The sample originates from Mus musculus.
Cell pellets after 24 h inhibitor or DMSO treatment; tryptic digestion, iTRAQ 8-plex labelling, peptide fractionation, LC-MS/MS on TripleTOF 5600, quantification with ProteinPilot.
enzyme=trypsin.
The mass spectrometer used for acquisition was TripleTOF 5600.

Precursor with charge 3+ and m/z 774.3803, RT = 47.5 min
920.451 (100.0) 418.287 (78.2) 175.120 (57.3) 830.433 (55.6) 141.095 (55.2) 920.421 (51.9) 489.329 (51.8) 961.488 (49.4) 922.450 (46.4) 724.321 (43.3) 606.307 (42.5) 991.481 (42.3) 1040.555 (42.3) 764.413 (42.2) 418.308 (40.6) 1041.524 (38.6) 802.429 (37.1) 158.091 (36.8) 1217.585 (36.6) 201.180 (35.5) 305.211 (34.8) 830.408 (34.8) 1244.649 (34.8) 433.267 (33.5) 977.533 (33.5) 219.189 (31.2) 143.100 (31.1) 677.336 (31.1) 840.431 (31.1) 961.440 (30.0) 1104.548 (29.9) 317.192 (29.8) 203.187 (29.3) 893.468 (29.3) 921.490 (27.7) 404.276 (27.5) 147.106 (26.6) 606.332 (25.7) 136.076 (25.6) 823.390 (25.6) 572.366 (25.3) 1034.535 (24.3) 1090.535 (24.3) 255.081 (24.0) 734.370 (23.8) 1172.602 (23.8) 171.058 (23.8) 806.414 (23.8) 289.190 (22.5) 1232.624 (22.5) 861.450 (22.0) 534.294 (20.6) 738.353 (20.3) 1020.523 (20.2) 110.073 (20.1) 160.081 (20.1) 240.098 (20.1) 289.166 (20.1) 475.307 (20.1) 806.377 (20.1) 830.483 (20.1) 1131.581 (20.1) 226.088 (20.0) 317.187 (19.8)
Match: (itraq8)-WDAENAIQQMGGQWLGGR
Confidence in the match: 90%
Close rivals: none close
Theoretical neutral mass: 2320.1326 Da
Precursor mass error: -5.8 ppm
Intensity explained: 22%
Backbone bonds with an ion: 8 of 17
Protein: Cytotoxic granule associated RNA binding protein TIA1 (Tia1, P52912)
Location: 158-175
Residues the ladder does not order: W1-E4, Q9-M10, G11-L15
Ion assignments: y1-NH3 (158.091), y1 (175.120), y3 (289.166), intact tag (305.211), b4 (806.414), y8 (830.433), b5 (920.451), b6 (991.481), b7 (1104.548), y11 (1217.585), b8 (1232.624)